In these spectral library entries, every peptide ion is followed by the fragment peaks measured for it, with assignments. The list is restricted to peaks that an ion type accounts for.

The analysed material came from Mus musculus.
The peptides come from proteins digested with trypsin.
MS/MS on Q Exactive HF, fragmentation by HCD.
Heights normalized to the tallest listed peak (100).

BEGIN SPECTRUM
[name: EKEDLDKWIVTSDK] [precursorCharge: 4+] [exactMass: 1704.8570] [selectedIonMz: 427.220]
Ion m/z	INTENSITY	label
129.102	100	y1-H2O
130.086	32	y1-NH3
147.112	45	y1
159.091	54	W immonium
161.091	5	internal-TS-CO
171.076	5	internal-TS-H2O
189.086	4	internal-TS
201.124	8	internal-VT
229.118	4	internal-DL
240.133	25	b2-H2O
244.128	13	y2-H2O
258.143	6	b2
262.139	37	y2
331.158	5	y3-H2O
349.170	33	y3
369.176	8	b3-H2O
430.207	4	internal-DKW
432.207	7	y4-H2O
450.218	67	y4
484.201	19	b4-H2O
502.212	5	b4
513.744	5	b8-H2O++
522.756	4	b8++
543.290	5	internal-LDKW
549.285	10	y5
570.282	4	b9-H2O++
597.285	4	b5-H2O
712.310	6	b6-H2O
840.401	5	b7-H2O
858.414	5	b7
1026.490	4	b8-H2O
END SPECTRUM
Match probability: 99%

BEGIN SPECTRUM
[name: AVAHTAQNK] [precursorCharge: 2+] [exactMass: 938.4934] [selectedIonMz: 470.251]
Ion m/z	INTENSITY	label
129.102	93	y1-H2O
130.086	29	y1-NH3
143.118	100	a2
147.112	37	y1
171.112	51	b2
181.108	22	internal-AH-CO
209.104	43	internal-AH
239.113	13	internal-HT
244.127	10	y2-NH3
261.154	24	y2
310.150	18	internal-AHT
340.676	20	y6-H2O++
341.171	9	y6-NH3++
349.681	28	y6++
351.212	13	a4
372.184	12	y3-NH3
376.196	16	y7-H2O++
379.208	13	b4
385.201	18	y7++
460.251	26	y4
462.241	7	b5-H2O
480.257	13	b5
533.274	9	b6-H2O
544.267	6	y5-NH3
551.286	8	b6
561.298	53	y5
679.342	6	b7
680.340	9	y6-H2O
698.356	20	y6
752.363	8	y7-NH3
769.391	29	y7
END SPECTRUM
Match probability: 99%

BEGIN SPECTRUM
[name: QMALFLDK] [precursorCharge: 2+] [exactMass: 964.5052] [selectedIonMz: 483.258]
Ion m/z	INTENSITY	label
120.081	100	F immonium
129.102	33	y1-H2O
130.086	26	y1-NH3
147.112	36	y1
232.112	3	a2
242.095	6	b2-H2O
243.079	6	b2-NH3
244.128	4	y2-H2O
262.139	36	y2
313.130	8	b3-H2O
332.196	8	internal-ALF
375.224	17	y3
376.183	3	internal-FLD
426.216	16	b4-H2O
474.253	4	precursor-H2O++
522.289	19	y4
573.282	10	b5-H2O
635.374	6	y5
706.420	13	y6
END SPECTRUM
Match probability: 99%

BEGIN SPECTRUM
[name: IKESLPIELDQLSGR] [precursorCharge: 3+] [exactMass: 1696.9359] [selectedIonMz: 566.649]
Ion m/z	INTENSITY	label
158.092	17	y1-NH3
175.119	40	y1
183.148	36	internal-LP-CO
189.086	8	internal-ES-CO
201.122	15	internal-SL
211.143	19	internal-LP
215.115	6	y2-NH3
215.138	12	internal-IE-CO
217.080	16	internal-ES
232.139	5	y2
243.132	6	internal-IE
244.092	18	internal-DQ
302.146	7	y3-NH3
319.171	57	y3
334.699	8	b6++
340.187	28	internal-PIE
357.177	6	internal-LDQ
432.256	46	y4
458.257	7	b4
542.304	6	y5-H2O
543.283	25	y5-NH3
560.315	45	y5
571.341	21	b5
658.312	6	y6-NH3
668.397	8	b6
675.338	100	y6
781.482	8	b7
788.423	54	y7
899.451	7	y8-H2O
910.518	15	b8
917.465	44	y8
END SPECTRUM
Match probability: 98%